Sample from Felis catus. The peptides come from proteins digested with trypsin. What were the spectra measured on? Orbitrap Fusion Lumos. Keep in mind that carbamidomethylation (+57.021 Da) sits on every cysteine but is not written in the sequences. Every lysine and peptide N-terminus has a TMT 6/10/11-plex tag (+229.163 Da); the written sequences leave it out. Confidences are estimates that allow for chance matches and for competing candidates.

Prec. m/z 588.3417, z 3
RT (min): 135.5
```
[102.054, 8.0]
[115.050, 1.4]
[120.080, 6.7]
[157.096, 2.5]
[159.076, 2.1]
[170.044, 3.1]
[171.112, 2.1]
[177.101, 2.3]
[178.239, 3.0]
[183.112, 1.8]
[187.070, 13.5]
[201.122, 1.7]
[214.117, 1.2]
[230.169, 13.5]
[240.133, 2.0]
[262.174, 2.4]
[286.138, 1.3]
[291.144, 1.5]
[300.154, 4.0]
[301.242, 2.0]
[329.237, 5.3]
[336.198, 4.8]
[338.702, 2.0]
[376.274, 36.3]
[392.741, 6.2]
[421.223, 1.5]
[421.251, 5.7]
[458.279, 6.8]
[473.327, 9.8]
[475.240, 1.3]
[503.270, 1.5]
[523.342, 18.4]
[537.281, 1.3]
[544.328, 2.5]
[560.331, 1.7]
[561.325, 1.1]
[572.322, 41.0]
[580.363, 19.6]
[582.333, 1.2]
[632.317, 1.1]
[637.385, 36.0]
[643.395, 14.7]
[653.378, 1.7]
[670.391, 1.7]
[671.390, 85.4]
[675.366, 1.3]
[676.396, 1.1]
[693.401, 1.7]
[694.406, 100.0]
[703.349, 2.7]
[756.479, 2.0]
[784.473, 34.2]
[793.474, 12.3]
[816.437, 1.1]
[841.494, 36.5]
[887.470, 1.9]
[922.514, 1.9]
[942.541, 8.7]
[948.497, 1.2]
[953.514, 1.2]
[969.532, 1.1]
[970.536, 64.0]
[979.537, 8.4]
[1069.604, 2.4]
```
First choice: VENVLGEVGGGFK 99%
Modified residues: only the fixed ones; Error: +0.1 ppm; Protein match: Acyl-CoA dehydrogenase family member 9 (ACAD9, A0ABI7WV24); Species: Felis catus; Precursor neutral mass: 1762.003 Da; Residues whose order the peaks leave open: none
Peak identities: y5 694.406 | b4 671.390 | b7 970.536 | b3 572.322 | b6 841.494 | y1 376.274 | y4 637.385 | b5 784.473 | y3 580.363 | y2 523.342 | a4 643.395 | cleaved tag 230.169 | int(GE) 187.070 | y6 793.474 | a7 942.541 | y8 979.537 | E immonium 102.054 | b2 458.279 | F immonium 120.080 | b1 329.237 | int(LGE) 300.154 | int(VG) 157.096 | a3 544.328 | y2++ 262.174 | b8 1069.604 | int(LG) 171.112 | int(GE-CO) 159.076 | a5 756.479 | a1 301.242 | y7 922.514 | int(GG) 115.050 | int(GEV) 286.138 | int(NV) 214.117 | precursor-H2O+++ 582.333 | b7-NH3 953.514